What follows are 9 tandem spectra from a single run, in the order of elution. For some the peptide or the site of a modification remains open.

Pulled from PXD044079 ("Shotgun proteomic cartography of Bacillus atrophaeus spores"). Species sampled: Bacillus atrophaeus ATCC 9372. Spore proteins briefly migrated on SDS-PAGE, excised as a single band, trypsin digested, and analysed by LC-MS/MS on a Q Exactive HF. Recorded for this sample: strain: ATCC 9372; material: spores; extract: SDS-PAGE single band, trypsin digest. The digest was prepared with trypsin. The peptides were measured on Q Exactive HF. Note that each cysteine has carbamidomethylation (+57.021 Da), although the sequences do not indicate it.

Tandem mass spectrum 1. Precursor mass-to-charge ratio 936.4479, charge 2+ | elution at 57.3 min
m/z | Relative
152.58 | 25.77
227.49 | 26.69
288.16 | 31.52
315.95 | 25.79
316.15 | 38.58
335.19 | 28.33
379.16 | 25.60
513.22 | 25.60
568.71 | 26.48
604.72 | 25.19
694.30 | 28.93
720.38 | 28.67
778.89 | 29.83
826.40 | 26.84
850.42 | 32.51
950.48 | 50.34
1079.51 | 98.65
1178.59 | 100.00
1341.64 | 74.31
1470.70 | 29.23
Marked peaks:
a3 288.16
b3 316.15
y3 335.19
internal-SQY 379.16
b5-H2O 513.22
b6 694.30
y6 720.38
y13 2+ 778.89
y14-H2O 2+ 826.40
y8 950.48
y9 1079.51
y10 1178.59
y11 1341.64
Sequence: SDISQYVETEKEQSTK [good]
Protein: GltT (BATR1942_02725, A0ABN3Z761) | Species: Bacillus atrophaeus | Measured neutral mass: 1870.881 Da | Stretches of unproven order: S1-I3, S4-Q5, T9-E10, K11-Q13, S14-K16

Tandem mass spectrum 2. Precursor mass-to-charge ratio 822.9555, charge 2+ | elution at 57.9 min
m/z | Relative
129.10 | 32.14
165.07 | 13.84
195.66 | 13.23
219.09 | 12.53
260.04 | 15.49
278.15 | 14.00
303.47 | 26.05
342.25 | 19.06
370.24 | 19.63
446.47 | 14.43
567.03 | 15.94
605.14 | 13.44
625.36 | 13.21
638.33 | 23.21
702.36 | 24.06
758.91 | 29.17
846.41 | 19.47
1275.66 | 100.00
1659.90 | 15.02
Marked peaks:
a4 342.25
b4 370.24
y12 2+ 638.33
y14 2+ 702.36
y15 2+ 758.91
y12 1275.66
Sequence: KLGAPGFKETAEALGR [tentative]
Measured neutral mass: 1643.896 Da

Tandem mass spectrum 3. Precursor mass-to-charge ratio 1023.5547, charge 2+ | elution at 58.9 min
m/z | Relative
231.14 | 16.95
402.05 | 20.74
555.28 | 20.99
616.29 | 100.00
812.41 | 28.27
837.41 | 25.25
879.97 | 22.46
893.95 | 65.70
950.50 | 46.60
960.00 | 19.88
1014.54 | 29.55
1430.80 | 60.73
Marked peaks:
b6 616.29
b8 812.41
b15 2+ 837.41
b16 2+ 893.95
b17 2+ 950.50
precursor-H2O 2+ 1014.54
y12 1430.80
Sequence: KGEVSDPVKTQFGYHIIK [good]
Protein: Foldase protein PrsA (prsA, A0ABM5LUI5) | Species: Bacillus atrophaeus | Measured neutral mass: 2045.095 Da | Stretches of unproven order: K1-D6, P7-V8, K9-H15

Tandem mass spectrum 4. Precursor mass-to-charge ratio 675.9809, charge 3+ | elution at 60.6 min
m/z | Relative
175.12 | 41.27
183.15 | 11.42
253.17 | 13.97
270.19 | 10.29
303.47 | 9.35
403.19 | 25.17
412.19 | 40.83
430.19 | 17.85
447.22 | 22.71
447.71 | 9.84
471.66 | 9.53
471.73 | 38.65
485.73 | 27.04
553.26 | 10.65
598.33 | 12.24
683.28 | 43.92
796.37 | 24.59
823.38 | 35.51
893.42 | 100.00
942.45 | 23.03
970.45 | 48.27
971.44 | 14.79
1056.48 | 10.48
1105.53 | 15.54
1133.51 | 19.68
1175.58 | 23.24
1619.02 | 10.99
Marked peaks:
b8-H2O 2+ 403.19
b8 2+ 412.19
y8 2+ 447.22
b9 2+ 485.73
y6 683.28
y7 796.37
b8 823.38
y8 893.42
a9 942.45
b9 970.45
y9 1056.48
b10 1133.51
Sequence: RNHGVDSGFYPLGSCTMK [good]
Protein: Probable glycine dehydrogenase (decarboxylating) subunit 2 (gcvPB, A0ABM5LYY3) | Species: Bacillus atrophaeus | Measured neutral mass: 2024.921 Da | Stretches of unproven order: R1-G8, G13-K18

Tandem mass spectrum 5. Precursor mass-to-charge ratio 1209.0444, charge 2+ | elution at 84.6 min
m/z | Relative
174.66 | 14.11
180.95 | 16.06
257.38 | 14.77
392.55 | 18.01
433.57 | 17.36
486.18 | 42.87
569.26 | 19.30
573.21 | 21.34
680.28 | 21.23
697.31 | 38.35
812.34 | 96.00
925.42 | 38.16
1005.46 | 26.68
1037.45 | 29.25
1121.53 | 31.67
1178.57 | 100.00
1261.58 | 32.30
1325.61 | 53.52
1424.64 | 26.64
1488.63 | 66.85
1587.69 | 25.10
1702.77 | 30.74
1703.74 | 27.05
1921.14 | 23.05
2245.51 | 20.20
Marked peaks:
y5 569.26
y6-NH3 680.28
y6 697.31
y7 812.34
y8 925.42
y10 1121.53
y11 1178.57
y12 1325.61
y15 1702.77
Sequence: VSASPDSADVYM[Oxidation]GPVIDQGSYDK [good]
Protein: 1-pyrroline-5-carboxylate dehydrogenase (rocA, A0ABM5M4L2) | Species: Bacillus atrophaeus | Measured neutral mass: 2416.074 Da | Stretches of unproven order: V1-A8, D9-Y11, P14-V15, G19-K23

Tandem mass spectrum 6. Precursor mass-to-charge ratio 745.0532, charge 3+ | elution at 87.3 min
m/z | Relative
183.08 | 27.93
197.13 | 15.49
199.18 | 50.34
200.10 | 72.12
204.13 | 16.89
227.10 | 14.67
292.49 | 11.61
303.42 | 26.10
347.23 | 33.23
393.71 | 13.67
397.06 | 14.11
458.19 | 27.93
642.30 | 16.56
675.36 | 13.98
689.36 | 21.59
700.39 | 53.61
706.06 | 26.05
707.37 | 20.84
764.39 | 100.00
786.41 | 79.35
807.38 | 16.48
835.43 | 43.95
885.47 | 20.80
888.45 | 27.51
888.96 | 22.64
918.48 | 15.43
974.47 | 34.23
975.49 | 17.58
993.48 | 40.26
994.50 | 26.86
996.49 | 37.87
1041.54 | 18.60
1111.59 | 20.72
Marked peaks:
b2-NH3 183.08
b2 200.10
y3 347.23
b4 458.19
b6 642.30
y7-H2O 689.36
y8-CH4SO 700.39
y7 707.37
y8 764.39
y9 835.43
y10-H2O 918.48
y11-H2O 975.49
y11 993.48
b20 2+ 994.50
b10 1111.59
Sequence: AQEELAEKVLEGTAGGGM[Oxidation]VTVK [good]
Protein: Nucleoid-associated protein BATR1942_18710 (BATR1942_18710, A0ABM5M394) | Species: Bacillus atrophaeus | Measured neutral mass: 2232.138 Da | Stretches of unproven order: A1-Q2, L5-A6, E7-L10, G12-T13, G16-V19, V21-K22

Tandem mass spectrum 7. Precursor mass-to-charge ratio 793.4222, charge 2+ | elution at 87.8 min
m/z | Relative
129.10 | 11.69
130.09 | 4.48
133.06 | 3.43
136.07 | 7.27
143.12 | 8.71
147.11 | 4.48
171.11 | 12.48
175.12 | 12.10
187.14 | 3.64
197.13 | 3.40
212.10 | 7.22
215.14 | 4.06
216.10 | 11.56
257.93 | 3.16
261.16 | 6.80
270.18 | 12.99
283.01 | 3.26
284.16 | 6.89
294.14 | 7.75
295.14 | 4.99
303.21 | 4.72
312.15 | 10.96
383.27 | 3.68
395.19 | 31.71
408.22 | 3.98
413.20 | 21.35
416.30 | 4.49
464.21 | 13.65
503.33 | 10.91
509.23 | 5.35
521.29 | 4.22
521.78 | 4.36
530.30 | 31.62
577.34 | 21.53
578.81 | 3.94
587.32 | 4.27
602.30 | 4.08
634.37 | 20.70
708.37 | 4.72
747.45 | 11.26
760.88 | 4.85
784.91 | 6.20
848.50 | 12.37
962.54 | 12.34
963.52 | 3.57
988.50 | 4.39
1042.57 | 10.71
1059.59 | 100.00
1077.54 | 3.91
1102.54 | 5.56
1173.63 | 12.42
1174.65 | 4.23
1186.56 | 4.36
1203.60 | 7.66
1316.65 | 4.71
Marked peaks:
y1 175.12
internal-IT-CO 187.14
internal-IT-H2O 197.13
internal-NP 212.10
internal-IT 215.14
internal-TN 216.10
a3 284.16
b3-H2O 294.14
y2 303.21
b3 312.15
b4-H2O 395.19
b4 413.20
y3 416.30
y4 503.33
b5-H2O 509.23
y9-H2O 2+ 521.29
y9-NH3 2+ 521.78
y9 2+ 530.30
y10-NH3 2+ 578.81
y10 2+ 587.32
y5 634.37
y6 747.45
precursor-NH3 2+ 784.91
y7 848.50
y8 962.54
y9-NH3 1042.57
y9 1059.59
y10 1173.63
Sequence: [Gln->pyro-Glu]-QSITNPNTIMSIKR [firm]
Protein: Chaperone protein DnaK (dnaK, A0ABN3ZBE7) | Species: Bacillus atrophaeus | Measured neutral mass: 1584.830 Da | Stretches of unproven order: Q1-I3

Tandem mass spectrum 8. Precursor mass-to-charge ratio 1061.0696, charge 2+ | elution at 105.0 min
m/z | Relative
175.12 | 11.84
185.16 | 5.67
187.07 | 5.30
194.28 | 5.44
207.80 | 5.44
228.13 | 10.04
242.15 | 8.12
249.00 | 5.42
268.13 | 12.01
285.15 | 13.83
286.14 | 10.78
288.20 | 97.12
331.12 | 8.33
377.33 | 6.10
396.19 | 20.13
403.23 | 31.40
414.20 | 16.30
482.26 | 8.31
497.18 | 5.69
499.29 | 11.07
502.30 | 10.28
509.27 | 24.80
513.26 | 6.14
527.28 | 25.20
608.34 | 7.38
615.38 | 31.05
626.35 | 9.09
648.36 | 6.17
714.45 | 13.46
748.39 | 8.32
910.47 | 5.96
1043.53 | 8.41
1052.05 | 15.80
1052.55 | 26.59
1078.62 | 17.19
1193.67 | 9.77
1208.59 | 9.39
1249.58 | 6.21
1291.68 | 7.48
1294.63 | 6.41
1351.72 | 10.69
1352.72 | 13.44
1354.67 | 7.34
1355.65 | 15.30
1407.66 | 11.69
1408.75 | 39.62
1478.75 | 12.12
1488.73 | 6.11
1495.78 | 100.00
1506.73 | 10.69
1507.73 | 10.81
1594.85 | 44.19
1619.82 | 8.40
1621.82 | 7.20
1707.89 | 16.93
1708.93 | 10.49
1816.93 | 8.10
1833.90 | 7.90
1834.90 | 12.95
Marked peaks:
y1 175.12
b2 187.07
internal-VQ 228.13
internal-QL 242.15
b3-H2O 268.13
internal-GVQ 285.15
b3 286.14
y2 288.20
internal-TDN 331.12
b4-H2O 396.19
y3 403.23
b4 414.20
a5 499.29
y4 502.30
b5-H2O 509.27
b5 527.28
b6-H2O 608.34
y5 615.38
b6 626.35
y6 714.45
y14 2+ 748.39
b10-H2O 910.47
precursor-H2O 2+ 1052.05
precursor-NH3 2+ 1052.55
y9 1078.62
y10 1193.67
y12 1351.72
y12 M+1 1352.72
b14 1407.66
y13 1408.75
y14-NH3 1478.75
b15-H2O 1488.73
y14 1495.78
b15 1506.73
b15 M+1 1507.73
y15 1594.85
b16 1619.82
b18-NH3 1816.93
b18 1833.90
b18 M+1 1834.90
Sequence: EGVQLVSGGTDNHLVLVDLR [firm]
Protein: Serine hydroxymethyltransferase (glyA, A0ABM5M243) | Species: Bacillus atrophaeus | Measured neutral mass: 2120.125 Da | Stretches of unproven order: E1-G2, G9-T10, N12-L14

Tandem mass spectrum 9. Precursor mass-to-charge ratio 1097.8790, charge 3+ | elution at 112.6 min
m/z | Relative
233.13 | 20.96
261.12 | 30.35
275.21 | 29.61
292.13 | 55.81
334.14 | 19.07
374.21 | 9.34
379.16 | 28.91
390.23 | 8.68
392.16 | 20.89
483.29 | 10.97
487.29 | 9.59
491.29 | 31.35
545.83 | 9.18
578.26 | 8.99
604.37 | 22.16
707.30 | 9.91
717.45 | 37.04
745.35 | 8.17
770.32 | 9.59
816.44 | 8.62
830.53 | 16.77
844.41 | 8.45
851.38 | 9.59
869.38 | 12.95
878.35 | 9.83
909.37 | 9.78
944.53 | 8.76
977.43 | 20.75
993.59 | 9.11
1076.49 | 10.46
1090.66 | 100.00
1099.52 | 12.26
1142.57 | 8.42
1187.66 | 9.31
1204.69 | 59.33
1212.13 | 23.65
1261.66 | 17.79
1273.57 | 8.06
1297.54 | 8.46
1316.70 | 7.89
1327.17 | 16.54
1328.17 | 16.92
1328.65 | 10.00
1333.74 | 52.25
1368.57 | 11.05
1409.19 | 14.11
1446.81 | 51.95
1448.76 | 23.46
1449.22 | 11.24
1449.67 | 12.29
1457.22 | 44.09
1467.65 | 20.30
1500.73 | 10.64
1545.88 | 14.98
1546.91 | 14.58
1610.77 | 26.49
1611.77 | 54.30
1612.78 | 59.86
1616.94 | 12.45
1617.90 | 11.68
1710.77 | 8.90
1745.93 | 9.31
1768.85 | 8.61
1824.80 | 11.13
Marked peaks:
internal-PY-CO 233.13
internal-PY 261.12
y2 275.21
b3 292.13
internal-PYI 374.21
b4 379.16
y3 390.23
internal-PYM 392.16
internal-PYIL 487.29
y9 2+ 545.83
y5 604.37
internal-PYMVTD 707.30
y6 717.45
b7 770.32
y7 830.53
b8-H2O 851.38
b8 869.38
y8 993.59
y9 1090.66
y10-NH3 1187.66
y10 1204.69
y21 2+ 1212.13
y22 2+ 1261.66
y11-NH3 1316.70
y23 2+ 1327.17
y11 1333.74
y12 1446.81
y25 2+ 1457.22
y26 2+ 1500.73
y13 1545.88
y14 1616.94
Sequence: GYASPYMVTDSDKMEAVLENPYILITDKK [firm]
Protein: Chaperonin GroEL (groEL, A0ABM5LTA9) | Species: Bacillus atrophaeus | Measured neutral mass: 3290.615 Da | Stretches of unproven order: G1-A3, P5-Y6, T9-E15, I25-T26